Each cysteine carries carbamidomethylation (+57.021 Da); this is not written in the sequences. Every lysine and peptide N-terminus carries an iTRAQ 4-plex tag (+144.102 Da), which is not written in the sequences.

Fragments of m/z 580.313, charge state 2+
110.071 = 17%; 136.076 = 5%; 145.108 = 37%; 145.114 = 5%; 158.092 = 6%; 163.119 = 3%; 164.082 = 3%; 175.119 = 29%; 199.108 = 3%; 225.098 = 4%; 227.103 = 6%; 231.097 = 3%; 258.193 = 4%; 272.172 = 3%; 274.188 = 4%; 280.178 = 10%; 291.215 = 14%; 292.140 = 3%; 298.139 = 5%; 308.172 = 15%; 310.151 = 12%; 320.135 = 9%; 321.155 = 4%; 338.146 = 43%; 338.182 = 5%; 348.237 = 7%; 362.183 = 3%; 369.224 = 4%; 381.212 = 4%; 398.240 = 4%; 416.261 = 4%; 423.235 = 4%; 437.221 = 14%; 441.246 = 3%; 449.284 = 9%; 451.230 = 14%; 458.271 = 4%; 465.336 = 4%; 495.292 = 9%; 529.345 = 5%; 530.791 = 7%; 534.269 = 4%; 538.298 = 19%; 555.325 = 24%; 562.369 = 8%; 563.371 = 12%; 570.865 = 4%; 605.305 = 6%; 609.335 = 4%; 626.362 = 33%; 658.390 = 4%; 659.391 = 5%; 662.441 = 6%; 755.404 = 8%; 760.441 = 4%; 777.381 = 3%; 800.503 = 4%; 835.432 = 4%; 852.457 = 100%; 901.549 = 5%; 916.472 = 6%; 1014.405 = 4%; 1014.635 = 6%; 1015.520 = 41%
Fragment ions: 136.08 imm Y | 145.11 cleaved tag | 158.09 y1-NH3 | 175.12 y1 | 199.11 internal PE-CO | 227.10 internal PE | 274.19 y2 | 280.18 a1 | 298.14 internal PEA | 308.17 b1 | 381.21 internal PPSV | 441.25 y4-NH3 | 458.27 y4 | 534.27 b3 | 538.30 y5-NH3 | 555.33 y5 | 605.31 b4 | 609.34 y6-NH3 | 626.36 y6 | 755.40 y7 | 835.43 y8-NH3 | 852.46 y8
Peptide matches:
* YPEAPPSVR, confident
PTMs: only the fixed ones
Monoisotopic mass: 1158.6155 Da
Explained intensity: 50%
Bonds covered: 7 of 8

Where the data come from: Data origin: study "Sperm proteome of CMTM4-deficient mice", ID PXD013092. Taxonomy: Mus musculus. Conditions of this sample: material: sperm; itraq mix: Cmtm4 knockout and wild type. The peptides come from proteins digested with trypsin. Data acquired on Q Exactive.